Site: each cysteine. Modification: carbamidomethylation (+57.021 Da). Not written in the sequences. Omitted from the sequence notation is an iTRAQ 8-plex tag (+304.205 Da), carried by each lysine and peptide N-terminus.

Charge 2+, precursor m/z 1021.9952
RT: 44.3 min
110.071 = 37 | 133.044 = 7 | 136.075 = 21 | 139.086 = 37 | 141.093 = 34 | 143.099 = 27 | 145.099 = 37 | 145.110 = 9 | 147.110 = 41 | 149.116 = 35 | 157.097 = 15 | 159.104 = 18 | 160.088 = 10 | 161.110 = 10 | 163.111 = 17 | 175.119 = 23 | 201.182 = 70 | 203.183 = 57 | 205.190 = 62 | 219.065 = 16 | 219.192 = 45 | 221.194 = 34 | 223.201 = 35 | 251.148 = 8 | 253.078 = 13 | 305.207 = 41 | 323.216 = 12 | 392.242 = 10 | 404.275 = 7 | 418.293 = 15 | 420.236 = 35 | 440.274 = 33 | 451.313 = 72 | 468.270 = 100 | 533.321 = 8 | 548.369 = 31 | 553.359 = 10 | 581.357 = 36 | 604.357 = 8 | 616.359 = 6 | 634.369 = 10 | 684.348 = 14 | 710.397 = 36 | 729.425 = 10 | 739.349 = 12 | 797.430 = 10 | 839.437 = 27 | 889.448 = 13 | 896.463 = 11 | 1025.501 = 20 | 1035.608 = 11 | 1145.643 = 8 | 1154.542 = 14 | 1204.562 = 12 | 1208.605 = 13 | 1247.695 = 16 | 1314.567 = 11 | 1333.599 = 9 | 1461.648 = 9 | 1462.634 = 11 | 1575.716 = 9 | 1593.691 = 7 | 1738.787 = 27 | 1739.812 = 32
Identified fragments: [(451.313, "y1 +K"), (729.425, "y3 +FM"), (889.448, "y4 +C"), (1204.562, "y7 +GEE"), (1333.599, "y8 +E"), (1462.634, "y9 +E"), (1575.716, "y10 +L"), (468.270, "b1 +Y"), (581.357, "b2 +L"), (710.397, "b3 +E"), (839.437, "b4 +E"), (896.463, "b5 +G"), (1025.501, "b6 +E"), (1154.542, "b7 +E"), (1314.567, "b8 +C"), (1461.648, "b9 +F"), (440.274, "a1"), (553.359, "a2"), (133.044, "immonium C(cam)"), (136.075, "immonium Y"), (305.207, "tag ion")]
Likeliest peptide: YLEEGEECFMK
Estimated confidence: 90%
Modified residues: only the fixed ones; Formula: C76[13C]14H139N19[15N]2O28S2; Bond coverage: 10 of 10; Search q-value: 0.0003; From protein: Uncharacterized protein (C7M84_009190, A0A423T7K2); Protein positions: 73-83; Measured neutral mass: 2041.976 Da; Residues the ladder does not order: none

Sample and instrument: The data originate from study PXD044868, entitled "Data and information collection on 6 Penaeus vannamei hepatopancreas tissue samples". The biological material was derived from Penaeus vannamei. Conditions of this sample: material: hepatopancreas; treatment: white spot syndrome virus infection; time: 12 h post infection. Digest: trypsin. Analysis was carried out on Q Exactive HF.